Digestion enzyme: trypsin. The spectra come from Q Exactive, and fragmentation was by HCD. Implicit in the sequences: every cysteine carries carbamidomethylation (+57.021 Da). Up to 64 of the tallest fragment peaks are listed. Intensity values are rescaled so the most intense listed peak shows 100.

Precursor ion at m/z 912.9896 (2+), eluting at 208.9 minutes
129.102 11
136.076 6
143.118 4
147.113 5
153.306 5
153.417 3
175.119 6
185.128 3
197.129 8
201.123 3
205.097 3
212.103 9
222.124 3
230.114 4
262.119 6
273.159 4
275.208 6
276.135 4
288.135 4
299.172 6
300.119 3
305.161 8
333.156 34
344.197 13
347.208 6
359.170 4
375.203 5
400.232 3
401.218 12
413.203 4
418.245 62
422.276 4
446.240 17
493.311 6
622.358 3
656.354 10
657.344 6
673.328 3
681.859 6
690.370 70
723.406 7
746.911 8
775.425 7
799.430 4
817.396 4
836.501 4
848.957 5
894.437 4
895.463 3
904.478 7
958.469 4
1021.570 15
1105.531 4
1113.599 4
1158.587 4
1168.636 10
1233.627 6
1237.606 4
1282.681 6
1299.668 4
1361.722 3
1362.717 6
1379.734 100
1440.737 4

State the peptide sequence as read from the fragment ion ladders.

In neutral form, the 2+ precursor at m/z 912.9896 has a mass of 1823.965 Da.

Series: y; read from: C-terminus; start: water plus a proton (19.018):
y1 147.113: +128.095 = K
y2 275.208: +128.095 = K
y3 422.276: +147.068 = F
y4 493.311: +71.035 = A
y5 622.358: +129.047 = E
y6 723.406: +101.048 = T
y? 1021.570: +298.164 = residues not identified by this step
y? 1168.636: +147.066 = F
y? 1282.681: +114.045 = N
y? 1379.734: +97.053 = P
From the final y ion to the whole peptide (MH+): 445.24 = residues not identified by this step

Stepping through the b ions from the N-terminus, beginning from a proton (1.007):
b? 276.135: +275.128 = a mass that would fit F + Q, or K + M(+15.99)
b? 333.156: +57.021 = G
b? 446.240: +113.084 = L/I

These singly charged ions give only part of the sequence: {275.128}GLPNF{298.164}TEAFKK. Mass does not tell L from I, so L stands for either.

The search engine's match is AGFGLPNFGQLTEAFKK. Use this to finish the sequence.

AGF accounts for the 275.128 gap (calc. 275.127).
GQL accounts for the 298.164 gap (calc. 298.164).
Its calculated mass is 1823.957 Da, and the precursor gives 1823.965.

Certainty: near certain, 99%
Peak labels: 147.113 y(1)+; 275.208 y(2)+; 422.276 y(3)+; 493.311 y(4)+; 622.358 y(5)+; 723.406 y(6)+; 1021.570 y(9)+; 1168.636 y(10)+; 1282.681 y(11)+; 1379.734 y(12)+; 690.370 y(12)++; 746.911 y(13)++; 775.425 y(14)++; 848.957 y(15)++; 276.135 b(3)+; 333.156 b(4)+; 446.240 b(5)+; 129.102 y(1)-H2O+; 1361.722 y(12)-H2O+; 1362.717 y(12)-NH3+; 681.859 y(12)-NH3++; 305.161 a(4)+; 418.245 a(5)+; 904.478 prec-NH3++; 205.097 internal GF; 212.103 internal PN; 262.119 internal NF; 299.172 internal GQL; 347.208 internal AFK; 359.170 internal PNF; 375.203 internal GFGL